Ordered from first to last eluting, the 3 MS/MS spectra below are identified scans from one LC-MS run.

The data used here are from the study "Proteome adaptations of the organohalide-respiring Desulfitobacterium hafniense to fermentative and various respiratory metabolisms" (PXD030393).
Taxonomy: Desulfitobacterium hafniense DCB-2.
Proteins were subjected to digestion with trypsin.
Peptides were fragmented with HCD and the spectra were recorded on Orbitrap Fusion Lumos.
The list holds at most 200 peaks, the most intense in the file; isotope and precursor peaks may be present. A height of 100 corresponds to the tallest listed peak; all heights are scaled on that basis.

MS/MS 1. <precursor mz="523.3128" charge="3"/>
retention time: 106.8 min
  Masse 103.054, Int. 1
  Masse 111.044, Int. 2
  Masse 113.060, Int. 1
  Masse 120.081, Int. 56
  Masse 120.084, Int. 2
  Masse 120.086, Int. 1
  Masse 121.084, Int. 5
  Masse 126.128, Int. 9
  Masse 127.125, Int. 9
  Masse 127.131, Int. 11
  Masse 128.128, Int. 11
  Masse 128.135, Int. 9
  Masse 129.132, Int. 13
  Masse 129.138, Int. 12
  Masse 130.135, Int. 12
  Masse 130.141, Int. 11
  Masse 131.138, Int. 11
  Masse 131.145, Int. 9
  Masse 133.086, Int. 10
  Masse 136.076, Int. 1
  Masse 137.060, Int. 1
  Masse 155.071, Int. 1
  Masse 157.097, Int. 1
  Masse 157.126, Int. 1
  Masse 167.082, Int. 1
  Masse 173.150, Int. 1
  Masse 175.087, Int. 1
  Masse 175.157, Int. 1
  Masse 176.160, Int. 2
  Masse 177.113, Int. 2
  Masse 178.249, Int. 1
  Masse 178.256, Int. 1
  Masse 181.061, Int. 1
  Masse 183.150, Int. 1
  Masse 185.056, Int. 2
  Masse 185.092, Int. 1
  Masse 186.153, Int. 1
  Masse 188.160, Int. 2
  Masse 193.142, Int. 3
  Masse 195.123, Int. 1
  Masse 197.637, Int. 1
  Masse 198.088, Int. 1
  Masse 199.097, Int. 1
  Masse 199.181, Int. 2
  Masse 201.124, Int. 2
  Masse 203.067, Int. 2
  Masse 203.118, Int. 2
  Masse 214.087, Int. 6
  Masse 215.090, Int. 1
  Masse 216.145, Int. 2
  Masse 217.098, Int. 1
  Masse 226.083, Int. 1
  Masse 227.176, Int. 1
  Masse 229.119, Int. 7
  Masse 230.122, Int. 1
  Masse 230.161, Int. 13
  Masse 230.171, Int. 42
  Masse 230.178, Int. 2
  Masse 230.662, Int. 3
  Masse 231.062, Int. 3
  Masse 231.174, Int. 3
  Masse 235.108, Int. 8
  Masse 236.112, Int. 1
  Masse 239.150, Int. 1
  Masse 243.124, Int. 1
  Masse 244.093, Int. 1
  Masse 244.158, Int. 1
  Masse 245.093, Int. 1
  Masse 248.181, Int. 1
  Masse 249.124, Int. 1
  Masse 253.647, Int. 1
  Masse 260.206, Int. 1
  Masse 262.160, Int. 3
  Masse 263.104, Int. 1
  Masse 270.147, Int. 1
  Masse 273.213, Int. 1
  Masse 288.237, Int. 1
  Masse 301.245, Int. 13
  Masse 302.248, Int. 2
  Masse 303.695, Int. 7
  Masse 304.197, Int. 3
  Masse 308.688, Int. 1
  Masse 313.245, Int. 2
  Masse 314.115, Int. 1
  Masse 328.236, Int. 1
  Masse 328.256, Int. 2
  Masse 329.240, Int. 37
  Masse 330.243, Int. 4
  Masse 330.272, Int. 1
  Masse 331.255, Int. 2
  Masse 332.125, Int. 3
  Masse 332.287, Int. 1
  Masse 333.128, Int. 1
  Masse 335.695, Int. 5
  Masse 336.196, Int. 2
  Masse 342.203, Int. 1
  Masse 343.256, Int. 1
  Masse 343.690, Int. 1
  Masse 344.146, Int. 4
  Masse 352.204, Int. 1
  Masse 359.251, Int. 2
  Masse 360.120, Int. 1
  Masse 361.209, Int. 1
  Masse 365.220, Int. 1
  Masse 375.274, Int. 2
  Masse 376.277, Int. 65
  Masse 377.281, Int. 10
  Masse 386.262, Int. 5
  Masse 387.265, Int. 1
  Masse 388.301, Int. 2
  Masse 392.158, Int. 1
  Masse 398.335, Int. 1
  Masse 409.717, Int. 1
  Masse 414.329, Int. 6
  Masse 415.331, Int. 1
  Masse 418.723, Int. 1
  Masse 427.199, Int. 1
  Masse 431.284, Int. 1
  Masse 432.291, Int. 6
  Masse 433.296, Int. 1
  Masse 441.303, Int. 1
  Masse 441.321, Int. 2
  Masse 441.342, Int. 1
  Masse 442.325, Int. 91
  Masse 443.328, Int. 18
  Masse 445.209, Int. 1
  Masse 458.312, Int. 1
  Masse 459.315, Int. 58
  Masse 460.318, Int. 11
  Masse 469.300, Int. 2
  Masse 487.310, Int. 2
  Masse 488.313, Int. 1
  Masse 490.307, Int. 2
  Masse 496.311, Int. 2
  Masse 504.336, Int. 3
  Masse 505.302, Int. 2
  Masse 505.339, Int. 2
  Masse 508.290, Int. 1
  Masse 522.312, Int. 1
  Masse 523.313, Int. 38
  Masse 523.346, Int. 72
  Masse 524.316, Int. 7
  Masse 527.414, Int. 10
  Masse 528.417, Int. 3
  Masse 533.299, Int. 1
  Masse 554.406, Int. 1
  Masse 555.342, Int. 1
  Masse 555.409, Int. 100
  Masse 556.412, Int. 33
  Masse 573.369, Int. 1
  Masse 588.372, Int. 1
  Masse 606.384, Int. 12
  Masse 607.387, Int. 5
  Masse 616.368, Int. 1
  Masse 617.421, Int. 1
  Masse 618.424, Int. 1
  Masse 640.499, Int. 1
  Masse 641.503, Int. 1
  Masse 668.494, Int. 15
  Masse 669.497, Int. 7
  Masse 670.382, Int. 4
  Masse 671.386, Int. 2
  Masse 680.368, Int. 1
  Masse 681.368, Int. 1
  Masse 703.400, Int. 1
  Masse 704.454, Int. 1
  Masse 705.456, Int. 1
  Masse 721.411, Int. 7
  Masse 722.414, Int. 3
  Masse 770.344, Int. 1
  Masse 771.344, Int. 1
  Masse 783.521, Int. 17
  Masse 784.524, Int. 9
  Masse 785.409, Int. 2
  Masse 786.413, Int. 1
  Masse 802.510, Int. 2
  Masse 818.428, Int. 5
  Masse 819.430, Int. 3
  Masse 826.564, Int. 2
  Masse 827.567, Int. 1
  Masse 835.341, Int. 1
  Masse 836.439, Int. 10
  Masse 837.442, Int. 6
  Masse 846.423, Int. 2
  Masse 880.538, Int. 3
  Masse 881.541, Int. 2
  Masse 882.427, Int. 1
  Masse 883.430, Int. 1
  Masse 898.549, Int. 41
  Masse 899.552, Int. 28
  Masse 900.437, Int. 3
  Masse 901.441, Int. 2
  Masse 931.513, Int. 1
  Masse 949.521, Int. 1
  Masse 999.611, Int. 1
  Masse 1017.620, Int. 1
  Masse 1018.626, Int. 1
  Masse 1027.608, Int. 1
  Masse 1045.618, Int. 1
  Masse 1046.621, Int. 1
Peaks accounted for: 376.277 y1; 262.160 y2++; 670.382 y3; 335.695 y3++; 785.409 y4; 900.437 y5; 329.240 b1; 442.325 b2; 555.409 b3; 668.494 b4; 783.521 b5; 898.549 b6; 1045.618 b7; 359.251 y1-NH3; 459.315 y2-CH4SO; 505.302 y2-H2O; 230.161 y2-CH4SO++; 253.647 y2-NH3++; 606.384 y3-CH4SO; 303.695 y3-CH4SO++; 721.411 y4-CH4SO; 836.439 y5-CH4SO; 882.427 y5-H2O; 949.521 y6-CH4SO; 880.538 b6-H2O; 1027.608 b7-H2O; 301.245 a1; 414.329 a2; 527.414 a3; 640.499 a4; 1017.620 a7; 523.313 parent+++; 199.181 internal LI-CO; 201.124 internal ID-CO; 203.067 internal DD-CO; 227.176 internal LI; 229.119 internal ID; 231.062 internal DD; 235.108 internal DF-CO; 263.104 internal DF; 342.203 internal IID; 344.146 internal IDD; 120.081 immonium F; 230.171 cleaved tag; 126.128 tag reporter; 127.125 tag reporter; 127.131 tag reporter; 128.128 tag reporter; 128.135 tag reporter; 129.132 tag reporter; 129.138 tag reporter; 130.135 tag reporter; 130.141 tag reporter; 131.138 tag reporter; 131.145 tag reporter; 121.084 immonium F 13C; 230.122 internal ID 13C; 230.662 y2-CH4SO++ 13C; 236.112 internal DF-CO 13C; 302.248 a1 13C; 304.197 y3-CH4SO++ 13C; 330.243 b1 13C; 336.196 y3++ 13C; 377.281 y1 13C; 415.331 a2 13C; 443.328 b2 13C; 460.318 y2-CH4SO 13C; 528.417 a3 13C; 556.412 b3 13C; 607.387 y3-CH4SO 13C; 641.503 a4 13C; 669.497 b4 13C; 671.386 y3 13C; 722.414 y4-CH4SO 13C; 784.524 b5 13C; 786.413 y4 13C; 837.442 y5-CH4SO 13C; 881.541 b6-H2O 13C; 883.430 y5-H2O 13C; 899.552 b6 13C; 901.441 y5 13C; 1018.626 a7 13C
Top candidate: [TMT6plex]-VLIIDDFM[Oxidation]K[TMT6plex], probability 99%

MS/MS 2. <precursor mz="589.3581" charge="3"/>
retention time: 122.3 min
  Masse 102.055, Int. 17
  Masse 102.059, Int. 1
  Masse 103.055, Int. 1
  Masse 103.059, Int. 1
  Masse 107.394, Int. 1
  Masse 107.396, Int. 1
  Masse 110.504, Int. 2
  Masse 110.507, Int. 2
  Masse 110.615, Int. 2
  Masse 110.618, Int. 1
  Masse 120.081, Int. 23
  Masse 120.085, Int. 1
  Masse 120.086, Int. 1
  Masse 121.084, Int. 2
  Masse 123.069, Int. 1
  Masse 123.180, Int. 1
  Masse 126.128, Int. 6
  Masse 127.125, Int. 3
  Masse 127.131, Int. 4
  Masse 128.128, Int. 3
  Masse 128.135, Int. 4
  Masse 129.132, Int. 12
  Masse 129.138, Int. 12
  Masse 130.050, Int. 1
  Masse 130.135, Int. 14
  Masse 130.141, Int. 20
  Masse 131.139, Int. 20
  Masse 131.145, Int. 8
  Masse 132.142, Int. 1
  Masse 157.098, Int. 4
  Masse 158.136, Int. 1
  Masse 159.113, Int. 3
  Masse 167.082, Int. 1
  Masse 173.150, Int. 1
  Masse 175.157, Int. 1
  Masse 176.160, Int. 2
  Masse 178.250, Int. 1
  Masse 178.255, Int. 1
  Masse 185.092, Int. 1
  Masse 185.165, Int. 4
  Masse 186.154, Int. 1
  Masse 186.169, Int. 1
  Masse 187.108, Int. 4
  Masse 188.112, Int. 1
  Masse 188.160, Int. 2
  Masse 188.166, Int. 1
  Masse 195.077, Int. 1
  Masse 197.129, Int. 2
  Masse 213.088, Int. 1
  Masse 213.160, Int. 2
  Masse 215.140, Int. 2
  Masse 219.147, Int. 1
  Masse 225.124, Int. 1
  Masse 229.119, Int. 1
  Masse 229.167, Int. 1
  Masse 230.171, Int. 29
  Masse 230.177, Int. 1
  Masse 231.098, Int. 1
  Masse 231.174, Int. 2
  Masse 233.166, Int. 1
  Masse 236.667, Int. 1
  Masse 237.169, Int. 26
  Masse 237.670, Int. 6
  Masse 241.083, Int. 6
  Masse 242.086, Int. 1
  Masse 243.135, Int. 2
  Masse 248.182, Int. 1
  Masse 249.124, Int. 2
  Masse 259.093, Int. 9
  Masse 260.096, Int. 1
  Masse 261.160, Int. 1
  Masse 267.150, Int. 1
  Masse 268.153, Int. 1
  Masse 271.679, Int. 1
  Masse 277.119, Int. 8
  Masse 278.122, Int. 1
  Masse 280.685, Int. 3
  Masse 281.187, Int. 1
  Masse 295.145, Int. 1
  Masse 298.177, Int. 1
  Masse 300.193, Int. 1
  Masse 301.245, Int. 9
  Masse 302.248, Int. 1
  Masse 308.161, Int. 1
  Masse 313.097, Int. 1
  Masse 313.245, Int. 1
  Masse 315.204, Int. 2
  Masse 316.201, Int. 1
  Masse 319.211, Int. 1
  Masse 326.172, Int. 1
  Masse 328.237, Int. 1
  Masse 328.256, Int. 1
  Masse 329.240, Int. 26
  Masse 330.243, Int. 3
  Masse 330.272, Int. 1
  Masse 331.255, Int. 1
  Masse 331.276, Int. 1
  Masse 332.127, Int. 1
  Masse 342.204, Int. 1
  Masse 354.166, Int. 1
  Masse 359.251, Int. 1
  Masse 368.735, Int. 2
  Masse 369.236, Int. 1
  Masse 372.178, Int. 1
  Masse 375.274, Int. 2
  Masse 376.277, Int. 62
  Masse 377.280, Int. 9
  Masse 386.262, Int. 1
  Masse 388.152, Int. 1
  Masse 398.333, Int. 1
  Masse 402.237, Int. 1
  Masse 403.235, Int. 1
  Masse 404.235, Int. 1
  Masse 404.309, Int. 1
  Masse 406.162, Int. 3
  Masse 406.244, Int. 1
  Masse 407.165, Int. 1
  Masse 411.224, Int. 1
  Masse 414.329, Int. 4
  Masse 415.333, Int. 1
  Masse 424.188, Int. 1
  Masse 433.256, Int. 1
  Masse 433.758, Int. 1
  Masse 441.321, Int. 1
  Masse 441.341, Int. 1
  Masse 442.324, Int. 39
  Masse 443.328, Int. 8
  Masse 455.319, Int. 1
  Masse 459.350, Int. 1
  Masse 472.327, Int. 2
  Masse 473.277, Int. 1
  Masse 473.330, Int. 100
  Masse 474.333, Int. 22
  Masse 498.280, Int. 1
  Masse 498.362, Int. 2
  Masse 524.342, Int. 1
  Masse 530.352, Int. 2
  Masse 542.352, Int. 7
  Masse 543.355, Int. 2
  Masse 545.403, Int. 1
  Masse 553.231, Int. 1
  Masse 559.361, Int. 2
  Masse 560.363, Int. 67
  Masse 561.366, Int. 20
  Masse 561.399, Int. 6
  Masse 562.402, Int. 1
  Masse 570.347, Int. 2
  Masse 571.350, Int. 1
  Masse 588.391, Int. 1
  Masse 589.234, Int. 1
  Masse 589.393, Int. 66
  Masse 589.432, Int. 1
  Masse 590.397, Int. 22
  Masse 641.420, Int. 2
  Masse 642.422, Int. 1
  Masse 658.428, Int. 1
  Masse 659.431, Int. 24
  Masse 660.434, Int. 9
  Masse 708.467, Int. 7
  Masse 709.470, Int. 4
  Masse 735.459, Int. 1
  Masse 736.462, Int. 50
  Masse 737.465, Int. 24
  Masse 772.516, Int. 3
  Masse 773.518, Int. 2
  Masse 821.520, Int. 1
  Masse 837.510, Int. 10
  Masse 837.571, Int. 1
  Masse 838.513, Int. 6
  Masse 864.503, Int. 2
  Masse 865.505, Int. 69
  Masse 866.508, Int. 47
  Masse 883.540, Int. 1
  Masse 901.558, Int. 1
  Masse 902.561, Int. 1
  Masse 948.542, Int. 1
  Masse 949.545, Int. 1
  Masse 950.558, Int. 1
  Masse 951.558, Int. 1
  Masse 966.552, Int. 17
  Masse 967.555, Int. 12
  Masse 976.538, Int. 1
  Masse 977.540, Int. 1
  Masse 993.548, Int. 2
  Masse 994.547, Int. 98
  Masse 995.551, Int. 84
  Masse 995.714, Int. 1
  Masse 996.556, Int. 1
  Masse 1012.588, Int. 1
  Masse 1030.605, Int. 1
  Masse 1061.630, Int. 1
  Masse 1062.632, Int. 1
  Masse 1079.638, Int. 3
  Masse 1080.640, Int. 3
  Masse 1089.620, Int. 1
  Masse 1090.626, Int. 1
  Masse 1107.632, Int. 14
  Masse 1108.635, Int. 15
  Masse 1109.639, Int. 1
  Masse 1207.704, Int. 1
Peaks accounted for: 376.277 y1; 473.330 y2; 237.169 y2++; 560.363 y3; 280.685 y3++; 659.431 y4; 772.516 y5; 901.558 y6; 1030.605 y7; 329.240 b1; 442.324 b2; 736.462 b4; 865.505 b5; 994.547 b6; 1107.632 b7; 359.251 y1-NH3; 455.319 y2-H2O; 542.352 y3-H2O; 271.679 y3-H2O++; 641.420 y4-H2O; 883.540 y6-H2O; 1012.588 y7-H2O; 976.538 b6-H2O; 1089.620 b7-H2O; 301.245 a1; 414.329 a2; 561.399 a3; 708.467 a4; 837.510 a5; 966.552 a6; 1079.638 a7; 157.098 internal SP-CO; 159.113 internal VS-CO; 167.082 internal SP-H2O; 185.092 internal SP; 185.165 internal LV-CO; 187.108 internal VS; 213.160 internal LV; 215.140 internal EL-CO; 225.124 internal EL-H2O; 231.098 internal EE-CO; 233.166 internal IF-CO; 241.083 internal EE-H2O; 243.135 internal EL; 249.124 internal FE-CO; 259.093 internal EE; 261.160 internal IF; 267.150 internal FF-CO; 277.119 internal FE; 295.145 internal FF; 300.193 internal LVS; 342.204 internal ELV; 354.166 internal EEL-H2O; 372.178 internal EEL; 388.152 internal FEE-H2O; 406.162 internal FEE; 424.188 internal FFE; 553.231 internal FFEE; 102.055 immonium E; 120.081 immonium F; 230.171 cleaved tag; 126.128 tag reporter; 127.125 tag reporter; 127.131 tag reporter; 128.128 tag reporter; 128.135 tag reporter; 129.132 tag reporter; 129.138 tag reporter; 130.135 tag reporter; 130.141 tag reporter; 131.139 tag reporter; 131.145 tag reporter; 103.059 immonium E 13C; 121.084 immonium F 13C; 132.142 tag reporter 13C; 186.169 internal LV-CO 13C; 188.112 internal VS 13C; 231.174 cleaved tag 13C; 237.670 y2++ 13C; 242.086 internal EE-H2O 13C; 260.096 internal EE 13C; 268.153 internal FF-CO 13C; 278.122 internal FE 13C; 281.187 y3++ 13C; 302.248 a1 13C; 330.243 b1 13C; 377.280 y1 13C; 407.165 internal FEE 13C; 415.333 a2 13C; 443.328 b2 13C; 474.333 y2 13C; 543.355 y3-H2O 13C; 561.366 y3 13C; 562.402 a3 13C; 642.422 y4-H2O 13C; 660.434 y4 13C; 709.470 a4 13C; 737.465 b4 13C; 773.518 y5 13C; 838.513 a5 13C; 866.508 b5 13C; 902.561 y6 13C; 967.555 a6 13C; 977.540 b6-H2O 13C; 995.551 b6 13C; 996.556 b6 13C2; 1080.640 a7 13C; 1090.626 b7-H2O 13C; 1108.635 b7 13C; 1109.639 b7 13C2
Top candidate: [TMT6plex]-VIFFEELVSPK[TMT6plex], probability 99%

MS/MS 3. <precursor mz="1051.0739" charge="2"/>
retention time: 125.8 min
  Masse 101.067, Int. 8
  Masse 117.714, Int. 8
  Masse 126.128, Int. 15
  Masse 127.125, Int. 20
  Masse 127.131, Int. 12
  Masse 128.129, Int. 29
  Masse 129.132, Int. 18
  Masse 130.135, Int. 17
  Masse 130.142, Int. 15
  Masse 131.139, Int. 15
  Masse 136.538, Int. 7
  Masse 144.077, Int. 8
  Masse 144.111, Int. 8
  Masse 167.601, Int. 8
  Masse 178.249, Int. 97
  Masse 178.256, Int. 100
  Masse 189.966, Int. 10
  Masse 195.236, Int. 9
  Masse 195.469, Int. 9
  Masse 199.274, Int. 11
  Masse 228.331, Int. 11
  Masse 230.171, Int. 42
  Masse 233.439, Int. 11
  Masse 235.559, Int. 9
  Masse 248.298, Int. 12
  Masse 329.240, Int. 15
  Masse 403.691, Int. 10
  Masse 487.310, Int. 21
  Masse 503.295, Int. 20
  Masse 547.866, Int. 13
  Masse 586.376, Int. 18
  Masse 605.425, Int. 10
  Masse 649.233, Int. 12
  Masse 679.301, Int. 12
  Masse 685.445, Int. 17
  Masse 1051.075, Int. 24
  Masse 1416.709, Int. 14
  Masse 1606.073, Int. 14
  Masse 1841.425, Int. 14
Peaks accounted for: 503.295 y4; 1416.709 y12; 329.240 b1; 487.310 b3; 586.376 b4; 685.445 b5; 1051.075 parent++; 230.171 cleaved tag; 126.128 tag reporter; 127.125 tag reporter; 127.131 tag reporter; 128.129 tag reporter; 129.132 tag reporter; 130.135 tag reporter; 130.142 tag reporter; 131.139 tag reporter
Top candidate: [TMT6plex]-VSAVVEEGLQEIDNLTR, probability 90%